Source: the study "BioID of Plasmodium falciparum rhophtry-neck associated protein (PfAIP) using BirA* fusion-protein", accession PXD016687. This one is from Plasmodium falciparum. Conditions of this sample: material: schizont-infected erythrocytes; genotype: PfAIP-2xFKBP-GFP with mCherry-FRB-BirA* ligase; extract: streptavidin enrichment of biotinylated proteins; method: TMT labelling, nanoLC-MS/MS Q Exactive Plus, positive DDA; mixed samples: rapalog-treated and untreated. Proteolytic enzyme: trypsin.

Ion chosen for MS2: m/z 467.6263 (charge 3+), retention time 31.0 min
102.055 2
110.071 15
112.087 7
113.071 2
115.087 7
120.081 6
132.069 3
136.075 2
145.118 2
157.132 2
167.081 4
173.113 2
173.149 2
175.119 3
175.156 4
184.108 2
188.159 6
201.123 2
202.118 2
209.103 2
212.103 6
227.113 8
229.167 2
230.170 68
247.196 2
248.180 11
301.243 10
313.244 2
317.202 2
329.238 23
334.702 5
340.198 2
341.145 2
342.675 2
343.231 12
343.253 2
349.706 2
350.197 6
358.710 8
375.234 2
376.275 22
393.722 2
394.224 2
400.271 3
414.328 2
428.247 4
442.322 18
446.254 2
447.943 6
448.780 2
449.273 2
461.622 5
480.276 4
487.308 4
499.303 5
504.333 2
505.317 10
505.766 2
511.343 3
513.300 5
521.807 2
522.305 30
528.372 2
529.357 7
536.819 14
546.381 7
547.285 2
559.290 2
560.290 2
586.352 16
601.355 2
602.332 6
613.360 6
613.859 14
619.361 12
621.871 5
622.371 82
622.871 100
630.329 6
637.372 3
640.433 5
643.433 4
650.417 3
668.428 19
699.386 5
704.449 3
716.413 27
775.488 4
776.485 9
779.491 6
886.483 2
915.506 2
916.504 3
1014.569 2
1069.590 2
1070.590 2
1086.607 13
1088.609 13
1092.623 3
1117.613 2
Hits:
- (tmt)-VLSRPNEK(tmt) (0.99)
Modifications: a TMT 6/10/11-plex tag on the N-terminus and a TMT 6/10/11-plex tag on K8 | Error: +1.3 ppm | Matched intensity: 38% | Backbone bonds with an ion: 7 of 7 | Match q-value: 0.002
Peak annotations:
* 102.055 = immonium E
* 112.087 = immonium R-NH3
* 230.170 = intact tag
* 301.243 = a1
* 329.238 = b1
* 341.145 = int. PNE
* 343.231 = b4++
* 349.706 = y4-H2O++
* 350.197 = y4-NH3++
* 358.710 = y4++
* 376.275 = y1
* 414.328 = a2
* 428.247 = y5-NH3++
* 442.322 = b2
* 448.780 = b6++
* 461.622 = prec-H2O+++
* 480.276 = y6++
* 487.308 = y2-H2O
* 505.317 = y2
* 511.343 = b3-H2O
* 513.300 = b7++
* 529.357 = b3
* 536.819 = y7++
* 601.355 = y3-H2O
* 602.332 = y3-NH3
* 619.361 = y3
* 668.428 = b4-NH3
* 699.386 = y4-NH3
* 716.413 = y4